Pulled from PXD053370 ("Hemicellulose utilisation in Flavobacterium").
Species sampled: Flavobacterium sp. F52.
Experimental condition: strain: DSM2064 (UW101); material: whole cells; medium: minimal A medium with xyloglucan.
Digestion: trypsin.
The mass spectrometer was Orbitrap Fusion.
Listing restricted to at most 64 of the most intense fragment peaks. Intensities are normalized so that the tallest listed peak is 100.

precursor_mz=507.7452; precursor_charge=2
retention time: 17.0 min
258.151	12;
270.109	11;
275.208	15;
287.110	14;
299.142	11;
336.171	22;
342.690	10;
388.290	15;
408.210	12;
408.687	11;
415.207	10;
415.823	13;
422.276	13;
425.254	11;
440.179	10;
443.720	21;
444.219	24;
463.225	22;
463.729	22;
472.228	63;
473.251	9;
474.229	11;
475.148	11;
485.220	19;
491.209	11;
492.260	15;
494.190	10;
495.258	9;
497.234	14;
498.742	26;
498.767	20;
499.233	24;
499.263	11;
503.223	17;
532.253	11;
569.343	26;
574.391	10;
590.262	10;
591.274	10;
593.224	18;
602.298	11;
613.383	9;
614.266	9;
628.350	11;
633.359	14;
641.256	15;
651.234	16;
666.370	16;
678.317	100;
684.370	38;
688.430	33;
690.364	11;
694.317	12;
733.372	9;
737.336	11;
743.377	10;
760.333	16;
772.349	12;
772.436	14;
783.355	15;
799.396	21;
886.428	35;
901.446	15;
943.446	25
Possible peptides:
- AGSDDFFKK (0.99)
Modified residues: none
Elemental formula: C46H67N11O15
Precursor mass error: -5.9 ppm
Intensity explained: 34%
Bond coverage: 7 of 8
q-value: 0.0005
Precursor neutral mass: 1013.476 Da
Fragment ions:
275.208,y2
342.690,y5++
422.276,y3
443.720,y7++
463.225,y8-H2O++
463.729,y8-H2O++ iso1
472.228,y8++
498.742,precursor-H2O++
499.233,precursor-NH3++
569.343,y4
593.224,b6
684.370,y5
799.396,y6
886.428,y7
943.446,y8